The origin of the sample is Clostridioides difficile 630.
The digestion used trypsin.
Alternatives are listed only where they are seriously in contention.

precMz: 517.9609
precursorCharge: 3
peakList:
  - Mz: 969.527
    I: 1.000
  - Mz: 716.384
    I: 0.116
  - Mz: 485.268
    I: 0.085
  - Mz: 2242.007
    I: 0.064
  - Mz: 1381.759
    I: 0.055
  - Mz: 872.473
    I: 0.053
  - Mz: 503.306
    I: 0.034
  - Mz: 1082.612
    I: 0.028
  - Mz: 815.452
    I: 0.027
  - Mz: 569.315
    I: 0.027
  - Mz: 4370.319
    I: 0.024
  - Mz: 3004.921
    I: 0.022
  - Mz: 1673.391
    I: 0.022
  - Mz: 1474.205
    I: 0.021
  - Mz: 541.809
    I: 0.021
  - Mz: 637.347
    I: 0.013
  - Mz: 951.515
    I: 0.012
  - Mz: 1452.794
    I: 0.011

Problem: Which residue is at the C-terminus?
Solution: R = arginine.

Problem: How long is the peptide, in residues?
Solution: Residues: 15.

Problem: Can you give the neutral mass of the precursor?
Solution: 1550.861 Da, found by subtracting 1.00728 from the m/z and multiplying the difference by 3.

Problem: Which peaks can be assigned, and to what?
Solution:
569.315 → y5
716.384 → y6 +F
815.452 → y7 +V
872.473 → y8 +G
969.527 → y9 +P
485.268 → y9^2+
1082.612 → y10 +L
541.809 → y10^2+
1381.759 → y13 +GEL
1452.794 → y14 +A
951.515 → y9-H2O
637.347 → internal-PGVFHV

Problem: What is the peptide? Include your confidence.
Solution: VAGELLPGVFHVSAR
Conf.: very high, 99%

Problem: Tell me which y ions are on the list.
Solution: y5, y6, y7, y8, y9, y10, y13 and y14.

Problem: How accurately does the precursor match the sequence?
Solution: Referenced to the computed m/z of 517.9596, the error is +2.5 ppm.

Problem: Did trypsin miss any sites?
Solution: Missed sites: 0.